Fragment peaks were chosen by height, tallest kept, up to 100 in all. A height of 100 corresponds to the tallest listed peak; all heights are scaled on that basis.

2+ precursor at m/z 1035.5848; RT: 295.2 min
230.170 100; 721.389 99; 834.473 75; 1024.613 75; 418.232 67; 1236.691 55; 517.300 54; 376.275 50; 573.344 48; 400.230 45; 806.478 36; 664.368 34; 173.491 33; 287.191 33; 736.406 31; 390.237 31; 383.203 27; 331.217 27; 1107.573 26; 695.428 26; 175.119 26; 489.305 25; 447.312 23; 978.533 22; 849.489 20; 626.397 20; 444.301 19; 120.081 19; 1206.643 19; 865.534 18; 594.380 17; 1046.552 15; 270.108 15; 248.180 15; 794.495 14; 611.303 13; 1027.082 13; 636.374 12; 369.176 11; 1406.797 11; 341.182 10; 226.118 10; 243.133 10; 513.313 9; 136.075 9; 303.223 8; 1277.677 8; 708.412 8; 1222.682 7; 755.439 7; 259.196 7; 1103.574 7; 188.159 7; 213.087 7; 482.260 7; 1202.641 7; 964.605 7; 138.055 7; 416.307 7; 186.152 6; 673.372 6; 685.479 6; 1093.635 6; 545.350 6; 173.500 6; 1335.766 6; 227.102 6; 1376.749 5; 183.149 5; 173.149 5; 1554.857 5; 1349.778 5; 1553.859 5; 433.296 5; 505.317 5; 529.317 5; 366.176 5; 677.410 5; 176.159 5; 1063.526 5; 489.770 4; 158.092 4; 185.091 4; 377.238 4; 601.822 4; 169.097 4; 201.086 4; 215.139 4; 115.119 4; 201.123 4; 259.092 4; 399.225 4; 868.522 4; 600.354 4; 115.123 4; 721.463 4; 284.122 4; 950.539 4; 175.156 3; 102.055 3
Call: [+229.1629]-GMVFGIPDGVLELIPQR (99%)
Mods: a TMT 6/10/11-plex tag on the N-terminus; Chemical formula: C92[13C]4H157N22[15N]O25S; Calculated monoisotopic mass: 2069.1546 Da; Matched intensity: 61%; Bond coverage: 14 of 16; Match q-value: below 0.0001; Measured neutral mass: 2069.155 Da
Fragment assignments: 175.119: y1, 400.230: y3, 513.313: y4, 626.397: y5, 755.439: y6, 868.522: y7, 1024.613: y9, 1236.691: y11, 1349.778: y12, 1406.797: y13, 1553.859: y14, 287.191: b1, 418.232: b2, 517.300: b3, 664.368: b4, 721.389: b5, 834.473: b6, 1046.552: b8, 1103.574: b9, 1202.641: b10, 158.092: y1-NH3, 383.203: y3-NH3, 259.196: a1, 390.237: a2, 489.305: a3, 636.374: a4, 806.478: a6, 185.091: internal-PD-CO, 213.087: internal-PD, 215.139: internal-LE-CO, 226.118: internal-PQ, 243.133: internal-LE, 270.108: internal-PDG, 369.176: internal-PDGV, 399.225: internal-GVLE, 482.260: internal-PDGVL, 611.303: internal-PDGVLE, 102.055: E immonium, 120.081: F immonium, 230.170: cleaved tag, 1554.857: y14 isotope

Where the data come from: The sample under study is from Sus scrofa domesticus. The sample: strain: Large White; material: myocardial tissue. Enzymatic digestion was performed using trypsin. Tandem mass spectra were obtained on Orbitrap Fusion by means of HCD fragmentation.